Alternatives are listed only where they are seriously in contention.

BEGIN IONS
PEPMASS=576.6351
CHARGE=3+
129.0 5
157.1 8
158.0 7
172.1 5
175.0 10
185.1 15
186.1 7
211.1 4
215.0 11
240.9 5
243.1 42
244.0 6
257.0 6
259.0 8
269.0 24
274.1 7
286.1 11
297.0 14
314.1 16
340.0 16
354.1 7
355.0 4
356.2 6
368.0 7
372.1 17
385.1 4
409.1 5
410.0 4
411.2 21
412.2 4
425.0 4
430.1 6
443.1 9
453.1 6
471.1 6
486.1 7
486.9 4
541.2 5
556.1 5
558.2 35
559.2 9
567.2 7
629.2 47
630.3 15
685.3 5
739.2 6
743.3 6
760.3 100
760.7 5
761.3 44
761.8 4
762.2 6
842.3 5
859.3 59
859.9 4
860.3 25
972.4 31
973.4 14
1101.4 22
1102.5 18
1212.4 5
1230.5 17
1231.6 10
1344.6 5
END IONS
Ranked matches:
#1 AGNAALEELVMAFHVR | 99%
PTMs: none; Calculated monoisotopic mass: 1726.8825 Da; Precursor mass error: +0.6 ppm; Matched intensity: 63%; Backbone bonds with an ion: 14 of 15; Order not shown by the fragments: A1-G2
Ion assignments: y1 = 175.0, y2 = 274.1, y3 = 411.2, y4 = 558.2, y5 = 629.2, y6 = 760.3, y7 = 859.3, y8 = 972.4, y9 = 1101.4, y10 = 1230.5, b2 = 129.0, b3 = 243.1, b4 = 314.1, b5 = 385.1, y1-H2O = 157.1, y2-NH3 = 257.0, y7-NH3 = 842.3, b4-NH3 = 297.0, b8-NH3 = 739.2, a3 = 215.0, a4 = 286.1, y3 isotope = 412.2, y4 isotope = 559.2, y5 isotope = 630.3, y8 isotope = 973.4, y9 isotope = 1102.5, y10 isotope = 1231.6

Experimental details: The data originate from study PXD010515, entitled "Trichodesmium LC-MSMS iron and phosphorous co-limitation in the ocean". The material is from Trichodesmium erythraeum IMS101. Recorded for this sample: strain: IMS101. Proteolysis: trypsin. Data were collected on Orbitrap Fusion. Expect fragment mass errors of up to 0.5 m/z.